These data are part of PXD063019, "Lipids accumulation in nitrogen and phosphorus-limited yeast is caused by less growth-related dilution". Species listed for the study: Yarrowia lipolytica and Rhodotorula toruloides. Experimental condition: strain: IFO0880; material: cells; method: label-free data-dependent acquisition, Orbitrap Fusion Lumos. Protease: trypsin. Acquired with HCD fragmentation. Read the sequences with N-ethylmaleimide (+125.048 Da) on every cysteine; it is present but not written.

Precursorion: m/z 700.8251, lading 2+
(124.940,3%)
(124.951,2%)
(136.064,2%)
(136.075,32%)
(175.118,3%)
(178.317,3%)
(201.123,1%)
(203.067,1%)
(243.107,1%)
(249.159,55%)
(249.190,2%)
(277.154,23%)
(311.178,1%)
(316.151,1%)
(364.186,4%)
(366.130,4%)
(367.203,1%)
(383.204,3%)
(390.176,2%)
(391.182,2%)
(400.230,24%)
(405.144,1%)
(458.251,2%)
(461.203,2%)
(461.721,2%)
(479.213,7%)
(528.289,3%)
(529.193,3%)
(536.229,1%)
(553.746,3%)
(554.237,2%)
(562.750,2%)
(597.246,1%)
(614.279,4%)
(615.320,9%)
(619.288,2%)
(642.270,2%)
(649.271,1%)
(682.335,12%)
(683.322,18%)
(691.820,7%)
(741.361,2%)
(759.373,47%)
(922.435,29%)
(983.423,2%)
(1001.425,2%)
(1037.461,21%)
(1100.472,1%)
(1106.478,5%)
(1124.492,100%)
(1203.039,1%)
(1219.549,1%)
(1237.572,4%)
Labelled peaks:
y1: 175.118
y3: 400.230
y4: 528.289
y5: 615.320
y7: 759.373
y8: 922.435
y8++: 461.721
y9: 1037.461
y10: 1124.492
y10++: 562.750
y11: 1237.572
y11++: 619.288
b2: 277.154
b3: 364.186
b4: 479.213
b5: 642.270
b9: 1001.425
y3-NH3: 383.204
y7-H2O: 741.361
y10-H2O: 1106.478
y10-H2O++: 553.746
y10-NH3++: 554.237
b4-H2O: 461.203
a2: 249.159
a5: 614.279
precursor-H2O++: 691.820
int LS: 201.123
int SD: 203.067
int LSD: 316.151
int SDY: 366.130
imm. Y: 136.075
Top candidate: YLSDYGSSQPQR
Assignment confidence: 0.99
PTMs: none
Calculated mass: 1399.6368 Da
Explained intensity: 86%
Bond coverage: 9 of 11
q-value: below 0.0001
Cleavage: one end was not made by the enzyme